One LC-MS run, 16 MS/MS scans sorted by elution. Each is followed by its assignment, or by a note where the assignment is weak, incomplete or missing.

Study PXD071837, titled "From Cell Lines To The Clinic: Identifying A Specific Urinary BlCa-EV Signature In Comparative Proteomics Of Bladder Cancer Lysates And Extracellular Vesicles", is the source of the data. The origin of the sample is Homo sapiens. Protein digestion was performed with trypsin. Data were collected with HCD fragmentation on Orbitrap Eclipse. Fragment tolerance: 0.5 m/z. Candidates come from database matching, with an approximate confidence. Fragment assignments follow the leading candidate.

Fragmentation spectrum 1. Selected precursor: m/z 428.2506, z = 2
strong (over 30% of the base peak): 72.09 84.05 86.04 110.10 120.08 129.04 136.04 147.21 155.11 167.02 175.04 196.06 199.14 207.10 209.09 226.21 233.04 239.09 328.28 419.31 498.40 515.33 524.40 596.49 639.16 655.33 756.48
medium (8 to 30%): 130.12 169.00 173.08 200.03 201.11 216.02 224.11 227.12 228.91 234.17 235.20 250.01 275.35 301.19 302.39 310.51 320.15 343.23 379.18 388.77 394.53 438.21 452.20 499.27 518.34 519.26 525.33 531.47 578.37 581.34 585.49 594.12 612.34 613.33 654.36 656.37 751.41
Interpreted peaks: 147.21 = y1 +K, 275.35 = y2 +K, 226.21 = b2 +KP, 452.20 = b4 +EP, 581.34 = b5 +E, 129.04 = y1-H2O, 612.34 = y5-H2O, 209.09 = b2-NH3, 419.31 = precursor-H2O^2
Best match: KPEPEKK
Assignment confidence: fair, 65%
Not ruled out: VTHVMIR - speculative, 10%
Different peptides fit this precursor.
Neutral mass: 854.487 Da

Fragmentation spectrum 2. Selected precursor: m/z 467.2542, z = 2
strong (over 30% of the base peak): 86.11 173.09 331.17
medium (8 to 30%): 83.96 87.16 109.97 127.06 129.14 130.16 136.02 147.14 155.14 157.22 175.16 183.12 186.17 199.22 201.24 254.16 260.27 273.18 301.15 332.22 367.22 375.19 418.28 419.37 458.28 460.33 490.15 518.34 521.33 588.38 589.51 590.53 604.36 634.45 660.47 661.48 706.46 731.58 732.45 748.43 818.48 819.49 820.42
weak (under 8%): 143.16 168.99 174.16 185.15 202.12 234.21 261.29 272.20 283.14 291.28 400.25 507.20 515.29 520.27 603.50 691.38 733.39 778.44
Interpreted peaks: 147.14 = y1 +K, 291.28 = y3 +SG, 604.36 = y6 +KGQ, 367.22 = y7^2 +E, 201.24 = b2 +IS, 515.29 = b5 +EKG, 129.14 = y1-H2O, 186.17 = y2-H2O, 273.18 = y3-H2O, 183.12 = b2-H2O, 173.09 = a2
Best match: ISEKGQSGK
Assignment confidence: firm, 99%
Not ruled out: none close
Mods: none | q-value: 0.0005 | Neutral mass: 932.494 Da

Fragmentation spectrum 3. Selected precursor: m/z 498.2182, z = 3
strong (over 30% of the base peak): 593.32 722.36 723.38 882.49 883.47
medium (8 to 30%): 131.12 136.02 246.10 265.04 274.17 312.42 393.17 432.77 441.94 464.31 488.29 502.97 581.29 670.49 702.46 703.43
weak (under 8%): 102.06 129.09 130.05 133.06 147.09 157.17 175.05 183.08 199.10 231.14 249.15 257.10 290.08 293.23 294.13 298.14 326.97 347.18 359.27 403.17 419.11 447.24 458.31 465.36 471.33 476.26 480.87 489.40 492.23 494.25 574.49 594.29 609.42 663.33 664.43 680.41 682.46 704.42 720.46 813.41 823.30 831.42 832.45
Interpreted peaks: 175.05 = y1 +R, 447.24 = y4 +SGQ, 663.33 = y6 +SE, 823.30 = y7 +C[+57.0215], 480.87 = y8^2 +H, 609.42 = y10^2 +AW, 347.18 = b3 +QFA, 670.49 = b5 +WH
Best match: QFAWHC[+57.0215]SESGQR
Assignment confidence: good, 90%
Not ruled out: none close
Mods: carbamidomethylation on C6 | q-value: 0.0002 | Neutral mass: 1491.633 Da

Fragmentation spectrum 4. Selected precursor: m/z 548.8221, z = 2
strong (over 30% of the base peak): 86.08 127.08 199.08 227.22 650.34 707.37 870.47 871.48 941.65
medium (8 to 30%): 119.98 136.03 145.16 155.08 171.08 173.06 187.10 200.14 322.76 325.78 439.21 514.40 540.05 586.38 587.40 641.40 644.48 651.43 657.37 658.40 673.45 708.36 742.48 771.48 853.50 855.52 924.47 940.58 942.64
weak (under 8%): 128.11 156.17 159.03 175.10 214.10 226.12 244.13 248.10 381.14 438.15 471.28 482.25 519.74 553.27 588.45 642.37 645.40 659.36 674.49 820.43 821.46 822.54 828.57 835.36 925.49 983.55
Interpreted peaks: 244.13 = y2 +PK, 658.40 = y7, 771.48 = y8 +I, 870.47 = y9 +V, 227.22 = b2 +EP, 439.21 = b4 +VI, 853.50 = b9, 226.12 = y2-H2O, 641.40 = y7-NH3, 835.36 = b9-H2O, 199.08 = a2, 540.05 = precursor-H2O^2, 86.08 = imm. L/I, 642.37 = y7-NH3+i, 659.36 = y7+i, 871.48 = y9+i
Best match: EPVIKGAASPK
Assignment confidence: tentative, 45%
Not ruled out: QLLTPATGAPK - speculative, 5%
Different peptides fit this precursor.
Neutral mass: 1095.630 Da

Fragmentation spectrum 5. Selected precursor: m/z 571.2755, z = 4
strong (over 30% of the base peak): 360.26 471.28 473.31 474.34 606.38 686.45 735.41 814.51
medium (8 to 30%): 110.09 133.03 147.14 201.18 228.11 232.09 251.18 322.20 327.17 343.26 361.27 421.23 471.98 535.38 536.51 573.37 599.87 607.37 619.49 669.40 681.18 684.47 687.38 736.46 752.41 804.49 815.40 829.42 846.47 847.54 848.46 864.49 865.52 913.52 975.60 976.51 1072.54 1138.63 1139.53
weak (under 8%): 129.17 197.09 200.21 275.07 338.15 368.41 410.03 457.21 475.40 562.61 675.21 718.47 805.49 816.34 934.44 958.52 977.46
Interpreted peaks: 232.09 = y2 +GR, 686.45 = y5 +M[+15.9949]FC[+57.0215], 846.47 = y6 +C[+57.0215], 473.31 = y7^2 +V, 718.47 = y11^2, 829.42 = y6-NH3 or b8-H2O, 687.38 = y5+i
Best match: KGTLSVNFVDLYVC[+57.0215]M[+15.9949]FC[+57.0215]GR
Assignment confidence: good, 90%
Not ruled out: none close
Mods: carbamidomethylation on C14, oxidation on M15 and carbamidomethylation on C17 | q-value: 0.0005 | Neutral mass: 2281.073 Da

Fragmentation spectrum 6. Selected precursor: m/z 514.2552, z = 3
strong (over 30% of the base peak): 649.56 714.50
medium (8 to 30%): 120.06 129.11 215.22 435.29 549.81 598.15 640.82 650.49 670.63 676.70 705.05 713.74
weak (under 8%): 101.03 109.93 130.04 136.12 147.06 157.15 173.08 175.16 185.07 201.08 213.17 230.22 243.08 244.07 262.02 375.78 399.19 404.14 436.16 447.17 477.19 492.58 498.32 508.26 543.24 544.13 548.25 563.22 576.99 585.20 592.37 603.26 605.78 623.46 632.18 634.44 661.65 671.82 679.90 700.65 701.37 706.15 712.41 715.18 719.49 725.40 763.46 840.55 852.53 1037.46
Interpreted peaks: 175.16 = y1 +R, 763.46 = y5, 670.63 = y10^2, 201.08 = b2 +EA, 649.56 = b6, 605.78 = b10^2, 173.08 = a2, 230.22 = a3, 120.06 = imm. F, 136.12 = imm. Y
Best match: EAGDEFELRYRR
Assignment confidence: firm, 99%
Not ruled out: none close
Mods: none | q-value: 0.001 | Neutral mass: 1539.744 Da

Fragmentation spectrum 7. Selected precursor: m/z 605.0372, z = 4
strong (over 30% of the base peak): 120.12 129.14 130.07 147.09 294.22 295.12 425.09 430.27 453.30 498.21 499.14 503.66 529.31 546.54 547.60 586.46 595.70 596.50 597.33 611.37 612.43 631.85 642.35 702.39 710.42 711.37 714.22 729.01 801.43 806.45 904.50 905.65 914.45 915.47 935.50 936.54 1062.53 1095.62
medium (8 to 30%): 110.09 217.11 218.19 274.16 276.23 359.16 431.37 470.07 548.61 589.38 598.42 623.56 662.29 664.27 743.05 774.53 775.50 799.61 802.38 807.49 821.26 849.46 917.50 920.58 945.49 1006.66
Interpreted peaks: 147.09 = y1 +K, 662.29 = y6, 904.50 = y8 +IE, 596.50 = y11^2 +ADT, 611.37 = y16^3, 359.16 = b3 +QDD, 430.27 = b4 +A, 714.22 = b6 +RK, 1095.62 = b9 +LMH, 129.14 = y1-H2O, 110.09 = imm. H, 431.37 = b4+i
Best match: QDDARKLMHMADTIEEGTMPK
Assignment confidence: firm, 98%
Not ruled out: none close
Mods: none | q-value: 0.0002 | Neutral mass: 2416.120 Da

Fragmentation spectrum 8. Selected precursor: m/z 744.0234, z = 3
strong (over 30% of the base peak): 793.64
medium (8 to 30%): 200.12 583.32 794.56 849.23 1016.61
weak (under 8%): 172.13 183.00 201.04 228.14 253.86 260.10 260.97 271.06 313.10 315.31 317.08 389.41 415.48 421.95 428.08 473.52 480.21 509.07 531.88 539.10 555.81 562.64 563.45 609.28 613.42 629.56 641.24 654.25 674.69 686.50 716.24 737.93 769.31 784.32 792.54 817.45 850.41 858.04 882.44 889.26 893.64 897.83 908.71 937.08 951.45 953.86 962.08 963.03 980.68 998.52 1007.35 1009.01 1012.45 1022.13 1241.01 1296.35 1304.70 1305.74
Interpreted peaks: 583.32 = y5, 769.31 = y7 +GE, 882.44 = y8 +L, 1304.70 = y12, 793.64 = y15^2 +PPS, 858.04 = y16^2 +E, 937.08 = y18^2 +GT, 980.68 = y19^2 +S, 200.12 = b2 +AQ, 271.06 = b3 +A, 951.45 = y9-H2O, 172.13 = a2, 849.23 = y16-H2O^2 or y16-NH3^2, 1305.74 = y12+i
Best match: AQASGTEPPSPTHSLGEGGFFR
Assignment confidence: good, 90%
Not ruled out: none close
Mods: none | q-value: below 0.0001 | Neutral mass: 2229.048 Da

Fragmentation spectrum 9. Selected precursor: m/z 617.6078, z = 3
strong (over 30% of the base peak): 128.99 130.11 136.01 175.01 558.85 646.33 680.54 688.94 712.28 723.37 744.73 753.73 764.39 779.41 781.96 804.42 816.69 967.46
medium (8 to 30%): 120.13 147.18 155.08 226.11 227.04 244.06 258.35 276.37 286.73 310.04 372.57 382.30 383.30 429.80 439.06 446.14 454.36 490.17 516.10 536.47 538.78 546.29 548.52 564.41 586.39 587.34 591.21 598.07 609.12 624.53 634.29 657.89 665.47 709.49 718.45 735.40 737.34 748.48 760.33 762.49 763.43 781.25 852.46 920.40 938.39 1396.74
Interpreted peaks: 147.18 = y1 +K, 744.73 = y6, 779.41 = b7, 646.33 = b12^2, 130.11 = b2^2 or y1-NH3, 762.49 = b14-H2O^2 or b7-NH3, 136.01 = imm. Y
Best match: EENGEGYEKAPSYSYK
Assignment confidence: fair, 65%
Not ruled out: ENEGEGYEKAPSYSYK - speculative, 25%
These differ by one swap of neighbours.
Neutral mass: 1849.802 Da

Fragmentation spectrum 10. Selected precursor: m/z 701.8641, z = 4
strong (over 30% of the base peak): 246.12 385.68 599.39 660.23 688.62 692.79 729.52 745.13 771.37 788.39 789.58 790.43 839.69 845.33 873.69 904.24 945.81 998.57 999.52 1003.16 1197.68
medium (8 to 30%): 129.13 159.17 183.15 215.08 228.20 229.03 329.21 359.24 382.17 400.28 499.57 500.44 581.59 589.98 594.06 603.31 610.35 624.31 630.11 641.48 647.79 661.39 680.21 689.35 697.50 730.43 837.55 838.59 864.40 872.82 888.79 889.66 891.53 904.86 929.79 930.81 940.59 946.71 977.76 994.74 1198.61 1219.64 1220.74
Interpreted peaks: 603.31 = y6, 660.23 = y7 +G, 788.39 = y8 +Q, 998.57 = y10 +PL, 940.59 = b8, 1197.68 = b10 +QE, 599.39 = b10^2, 647.79 = b11^2 +P, 839.69 = b15^2, 904.24 = b16^2 +E, 129.13 = a1 or y1-H2O, 661.39 = y7+i, 1198.61 = b10+i
Best match: RHLLGFSEQEPVQGVEPLQGSSQGPK
Assignment confidence: good, 90%
Not ruled out: none close
Mods: none | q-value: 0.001 | Neutral mass: 2803.427 Da

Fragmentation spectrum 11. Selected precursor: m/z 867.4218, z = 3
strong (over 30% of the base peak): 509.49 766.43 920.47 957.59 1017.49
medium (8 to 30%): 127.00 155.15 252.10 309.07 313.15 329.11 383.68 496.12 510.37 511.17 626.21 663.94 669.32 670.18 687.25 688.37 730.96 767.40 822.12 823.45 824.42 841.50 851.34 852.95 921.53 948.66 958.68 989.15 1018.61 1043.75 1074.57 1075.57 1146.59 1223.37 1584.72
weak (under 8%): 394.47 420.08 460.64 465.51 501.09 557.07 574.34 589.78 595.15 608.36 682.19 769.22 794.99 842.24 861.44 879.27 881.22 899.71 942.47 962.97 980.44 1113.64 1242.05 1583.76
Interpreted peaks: 329.11 = y3 +GPR, 669.32 = y7, 766.43 = y8 +P, 383.68 = y8^2, 823.45 = y9 +G, 920.47 = y10 +P, 1017.49 = y11 +P, 509.49 = y11^2, 1074.57 = y12 +G, 957.59 = y22^2, 313.15 = b4, 687.25 = b8, 841.50 = b10 +PG, 1583.76 = b19, 1043.75 = b25^2, 948.66 = y22-H2O^2, 861.44 = precursor-H2O^3, 688.37 = b8+i, 767.40 = y8+i, 921.53 = y10+i, 1018.61 = y11+i
Best match: GTPGIGGFPGPSGNDGSAGPPGPPGSVGPR
Assignment confidence: good, 90%
Not ruled out: none close
Mods: none | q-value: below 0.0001 | Neutral mass: 2599.244 Da

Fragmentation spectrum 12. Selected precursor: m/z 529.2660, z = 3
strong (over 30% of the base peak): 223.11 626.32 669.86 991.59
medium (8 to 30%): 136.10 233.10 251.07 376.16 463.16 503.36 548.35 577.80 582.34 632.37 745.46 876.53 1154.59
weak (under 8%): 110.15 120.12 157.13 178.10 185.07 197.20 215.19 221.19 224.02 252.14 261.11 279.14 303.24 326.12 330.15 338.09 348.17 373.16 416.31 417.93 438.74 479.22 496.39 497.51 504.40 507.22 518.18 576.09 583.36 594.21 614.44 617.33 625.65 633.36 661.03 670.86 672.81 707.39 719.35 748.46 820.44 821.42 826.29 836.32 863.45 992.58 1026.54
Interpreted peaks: 614.44 = b8, 1154.59 = b13, 577.80 = b13^2, 626.32 = b14^2 +P, 669.86 = b15^2 +S, 582.34 = y6-H2O
Best match: GGAATKAGQEDAPPSTK
Assignment confidence: speculative, 30%
Not ruled out: M[+15.9949]EGPPPNTSVKGAQR selected as M+1 - speculative, 5%
Different peptides fit this precursor.
Neutral mass: 1584.776 Da

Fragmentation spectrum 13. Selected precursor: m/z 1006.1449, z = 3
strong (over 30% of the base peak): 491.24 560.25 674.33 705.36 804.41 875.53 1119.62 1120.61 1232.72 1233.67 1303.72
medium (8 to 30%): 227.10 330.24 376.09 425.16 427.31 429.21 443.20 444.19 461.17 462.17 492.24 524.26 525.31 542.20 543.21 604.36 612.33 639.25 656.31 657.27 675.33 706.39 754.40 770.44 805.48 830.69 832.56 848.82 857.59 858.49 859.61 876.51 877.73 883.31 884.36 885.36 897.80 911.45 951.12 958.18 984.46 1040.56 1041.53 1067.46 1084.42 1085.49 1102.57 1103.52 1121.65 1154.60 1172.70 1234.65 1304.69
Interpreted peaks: 376.09 = y3 +NDK, 491.24 = y4 +D, 604.36 = y5 +I, 705.36 = y6 +T, 804.41 = y7 +V, 875.53 = y8 +A, 1119.62 = y10 +DE, 1232.72 = y11 +L, 1303.72 = y12 +A, 958.18 = y18^2, 461.17 = b4, 560.25 = b5 +V, 674.33 = b6 +N, 1102.57 = b10, 857.59 = b16^2, 443.20 = b4-H2O, 656.31 = b6-H2O, 754.40 = b7-NH3, 984.46 = b9-NH3, 1084.42 = b10-H2O, 1085.49 = b10-NH3, 492.24 = y4+i, 675.33 = b6+i, 706.39 = y6+i, 805.48 = y7+i, 876.51 = y8+i, 1103.52 = b10+i, 1120.61 = y10+i, 1304.69 = y12+i
Best match: ETTEVNPETTPEVTNAALDEAVTIDNDK
Assignment confidence: good, 90%
Not ruled out: none close
Mods: none | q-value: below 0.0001 | Neutral mass: 3015.413 Da

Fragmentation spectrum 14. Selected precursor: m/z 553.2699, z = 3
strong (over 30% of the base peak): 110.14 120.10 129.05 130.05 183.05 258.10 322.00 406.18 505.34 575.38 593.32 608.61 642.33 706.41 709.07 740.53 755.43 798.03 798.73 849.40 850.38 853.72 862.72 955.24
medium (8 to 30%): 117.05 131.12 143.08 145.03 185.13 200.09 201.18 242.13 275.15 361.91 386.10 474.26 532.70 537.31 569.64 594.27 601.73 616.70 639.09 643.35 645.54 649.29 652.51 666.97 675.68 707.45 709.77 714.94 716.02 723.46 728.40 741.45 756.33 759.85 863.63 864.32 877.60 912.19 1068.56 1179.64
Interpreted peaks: 649.29 = y6, 706.41 = y7 +G, 709.07 = y12^2, 242.13 = b2 +KI, 258.10 = b4^2 +C[+57.0215]I, 505.34 = b8^2, 120.10 = imm. F
Best match: KIC[+57.0215]IC[+57.0215]NYGFVGNGR
Assignment confidence: good, 90%
Not ruled out: none close
Mods: carbamidomethylation on C3 and carbamidomethylation on C5 | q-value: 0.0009 | Neutral mass: 1656.788 Da

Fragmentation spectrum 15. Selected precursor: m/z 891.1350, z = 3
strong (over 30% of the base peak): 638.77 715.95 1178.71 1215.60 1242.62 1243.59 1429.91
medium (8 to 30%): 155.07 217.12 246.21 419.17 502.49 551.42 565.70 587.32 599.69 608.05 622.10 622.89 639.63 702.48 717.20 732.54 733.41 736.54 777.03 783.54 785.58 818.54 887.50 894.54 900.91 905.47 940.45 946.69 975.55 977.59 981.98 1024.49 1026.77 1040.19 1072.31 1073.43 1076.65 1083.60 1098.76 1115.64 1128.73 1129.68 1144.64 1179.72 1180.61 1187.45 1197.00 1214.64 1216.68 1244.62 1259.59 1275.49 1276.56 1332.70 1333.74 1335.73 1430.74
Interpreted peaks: 419.17 = y3 +PFR, 1024.49 = y8, 1178.71 = y10 +PG, 1275.49 = y11 +P, 638.77 = y11^2, 1332.70 = y12 +G, 1429.91 = y13 +P, 1259.59 = y25^2, 155.07 = b2 +GP, 732.54 = b8, 1129.68 = b13, 565.70 = b13^2, 1242.62 = b14 +L, 622.10 = b14^2, 905.47 = y7-H2O, 940.45 = b21^2 or b11-NH3, 733.41 = b8+i, 1179.72 = y10+i, 1276.56 = y11+i, 1430.74 = y13+i
Best match: GPPGRPGLPGADGLPGPPGTMLM[+15.9949]LPFR
Assignment confidence: fair, 70%
Not ruled out: GPPGRPGLPGADGLPGPPGTM[+15.9949]LMLPFR - speculative, 15%
Positional isomers that this scan does not fully resolve.
Neutral mass: 2670.383 Da

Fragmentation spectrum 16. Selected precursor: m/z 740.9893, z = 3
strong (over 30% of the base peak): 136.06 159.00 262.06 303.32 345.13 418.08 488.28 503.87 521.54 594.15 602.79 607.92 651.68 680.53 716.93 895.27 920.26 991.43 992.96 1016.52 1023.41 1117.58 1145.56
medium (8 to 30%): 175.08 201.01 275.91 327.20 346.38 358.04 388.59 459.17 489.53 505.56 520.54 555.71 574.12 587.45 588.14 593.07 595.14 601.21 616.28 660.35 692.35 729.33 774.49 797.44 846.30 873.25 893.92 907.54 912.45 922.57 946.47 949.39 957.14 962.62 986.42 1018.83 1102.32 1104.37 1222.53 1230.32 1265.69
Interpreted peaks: 175.08 = y1 +R, 303.32 = y2 +Q, 201.01 = y3^2 +P, 1117.58 = y9, 680.53 = y12^2 +NGA, 345.13 = b3 +ENT, 1104.37 = b11, 327.20 = b3-H2O
Best match: ENTVTGEMNGAELC[+57.0215]AEDPQR
Assignment confidence: good, 90%
Not ruled out: none close
Mods: carbamidomethylation on C14 | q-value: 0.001 | Neutral mass: 2219.946 Da